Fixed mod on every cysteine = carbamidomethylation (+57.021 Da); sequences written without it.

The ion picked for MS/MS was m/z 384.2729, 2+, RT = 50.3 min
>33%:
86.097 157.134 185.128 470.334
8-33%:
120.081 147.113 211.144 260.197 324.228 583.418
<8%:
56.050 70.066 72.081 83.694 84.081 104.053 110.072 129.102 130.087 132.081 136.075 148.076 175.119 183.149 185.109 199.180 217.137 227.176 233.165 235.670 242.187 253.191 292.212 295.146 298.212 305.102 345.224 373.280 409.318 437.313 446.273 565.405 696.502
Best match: ALLPLLK (0.95)
Molecular formula: C38H70N8O8; Precursor error: -0.5 ppm; Explained intensity: 90%; Bond coverage: 6 of 6; Order taken from the database: none
Annotation: 70.066: Imm-P; 84.081: Imm-K-NH3; 86.097: Imm-L/I; 129.102: y1-H2O; 130.087: y1-NH3; 147.113: y1; 157.134: a2; 183.149: internal LP-CO; 185.128: b2; 199.180: internal LL-CO; 211.144: internal LP; 227.176: internal LL; 235.670: y4^2; 242.187: y2-H2O; 260.197: y2; 292.212: y5^2; 298.212: b3; 324.228: internal LLP; 373.280: y3; 437.313: internal LLPL; 470.334: y4; 583.418: y5; 696.502: y6

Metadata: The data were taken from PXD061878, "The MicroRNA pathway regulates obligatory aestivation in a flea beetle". The sample material stems from Psylliodes chrysocephalus. Experimental condition: material: whole body, adult females (pool of 4). Protease used: trypsin. Spectra were recorded on Q Exactive using HCD fragmentation.